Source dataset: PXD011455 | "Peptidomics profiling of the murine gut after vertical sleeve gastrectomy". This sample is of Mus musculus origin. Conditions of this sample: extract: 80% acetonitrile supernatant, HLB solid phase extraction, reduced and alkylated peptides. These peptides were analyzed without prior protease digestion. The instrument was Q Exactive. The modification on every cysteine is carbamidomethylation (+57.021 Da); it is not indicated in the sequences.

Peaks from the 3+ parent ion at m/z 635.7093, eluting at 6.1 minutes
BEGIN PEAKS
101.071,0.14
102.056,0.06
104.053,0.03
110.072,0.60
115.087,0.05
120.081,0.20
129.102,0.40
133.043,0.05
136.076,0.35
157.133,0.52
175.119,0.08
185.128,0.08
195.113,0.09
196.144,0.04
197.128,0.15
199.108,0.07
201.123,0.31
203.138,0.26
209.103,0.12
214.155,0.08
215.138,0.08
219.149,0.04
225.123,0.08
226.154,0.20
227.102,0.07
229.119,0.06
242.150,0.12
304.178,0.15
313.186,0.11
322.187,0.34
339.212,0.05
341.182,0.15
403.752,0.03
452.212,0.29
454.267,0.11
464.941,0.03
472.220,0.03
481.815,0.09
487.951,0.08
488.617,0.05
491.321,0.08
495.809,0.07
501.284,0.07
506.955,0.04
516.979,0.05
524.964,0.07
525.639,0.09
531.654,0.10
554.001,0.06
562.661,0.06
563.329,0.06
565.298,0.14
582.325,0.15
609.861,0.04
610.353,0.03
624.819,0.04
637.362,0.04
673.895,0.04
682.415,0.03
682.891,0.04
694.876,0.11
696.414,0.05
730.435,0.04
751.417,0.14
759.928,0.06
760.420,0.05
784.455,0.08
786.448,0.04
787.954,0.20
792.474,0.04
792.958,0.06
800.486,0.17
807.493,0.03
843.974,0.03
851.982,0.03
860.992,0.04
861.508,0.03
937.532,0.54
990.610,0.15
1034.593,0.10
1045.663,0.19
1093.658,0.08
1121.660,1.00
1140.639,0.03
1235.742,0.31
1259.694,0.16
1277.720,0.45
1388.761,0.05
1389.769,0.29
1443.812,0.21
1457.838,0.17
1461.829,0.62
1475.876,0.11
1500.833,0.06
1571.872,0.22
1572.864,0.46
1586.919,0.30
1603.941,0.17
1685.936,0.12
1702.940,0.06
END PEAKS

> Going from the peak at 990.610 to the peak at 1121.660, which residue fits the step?
The distance between the peaks is 131.050, which fits the residue mass of methionine (M), 131.040.

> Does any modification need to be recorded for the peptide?
None.

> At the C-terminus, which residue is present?
Alanine, i.e. A.

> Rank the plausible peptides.
#1 AIHAKRVTIMPKDIQLA [99%]

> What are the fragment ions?
* 203.138 = y2
* 784.455 = y7
* 792.474 = y14(2+)
* 860.992 = y15(2+)
* 185.128 = b2
* 322.187 = b3
* 339.212 = b6(2+)
* 990.610 = b9
* 495.809 = b9(2+)
* 1121.660 = b10
* 609.861 = b11(2+)
* 673.895 = b12(2+)
* 1461.829 = b13
* 787.954 = b14(2+)
* 851.982 = b15(2+)
* 313.186 = y3-H2O
* 304.178 = b3-H2O
* 1443.812 = b13-H2O
* 1685.936 = b15-NH3
* 157.133 = a2
* 1093.658 = a10
* 341.182 = int PKD
* 454.267 = int PKDI
* 472.220 = int MPKD
* 582.325 = int PKDIQ
* 101.071 = immonium Q
* 104.053 = immonium M
* 110.072 = immonium H

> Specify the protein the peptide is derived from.
Histone H3.3 (H3-3a, P84244), residues 112 to 128 (not unique: other genes encoding it, 8).

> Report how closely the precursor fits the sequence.
Computed m/z 635.7083, giving +1.6 ppm error.